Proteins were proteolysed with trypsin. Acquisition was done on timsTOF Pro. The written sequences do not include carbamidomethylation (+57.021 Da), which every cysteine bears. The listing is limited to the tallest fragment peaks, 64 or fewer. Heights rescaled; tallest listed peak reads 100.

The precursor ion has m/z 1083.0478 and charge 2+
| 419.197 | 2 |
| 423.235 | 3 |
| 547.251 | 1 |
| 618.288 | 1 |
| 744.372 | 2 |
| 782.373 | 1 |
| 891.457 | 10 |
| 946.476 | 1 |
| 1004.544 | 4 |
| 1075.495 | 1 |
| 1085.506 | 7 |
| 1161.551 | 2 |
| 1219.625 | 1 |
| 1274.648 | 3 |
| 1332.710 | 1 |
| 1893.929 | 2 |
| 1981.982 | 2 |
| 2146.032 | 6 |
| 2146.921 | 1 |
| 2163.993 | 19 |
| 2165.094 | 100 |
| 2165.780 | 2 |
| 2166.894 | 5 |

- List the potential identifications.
  1. ALSM[Oxidation]QANTISQLPEEIFTR	99%

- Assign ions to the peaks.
  423.235 y3 +FTR; 891.457 y7; 1004.544 y8 +L; 1219.625 y10 +SQ; 1332.710 y11 +I; 1893.929 y16; 419.197 b4; 547.251 b5 +Q; 618.288 b6 +A; 946.476 b9 +NTI; 1161.551 b11 +SQ; 1274.648 b12 +L; 2165.094 parent

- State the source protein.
  Carboxypeptidase N subunit 2 (zgc:153913, A0A8C1N4E3, Cyprinus carpio), residues 198 to 216.

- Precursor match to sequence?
  The calculated m/z is 1083.0490, so the error is -1.1 ppm.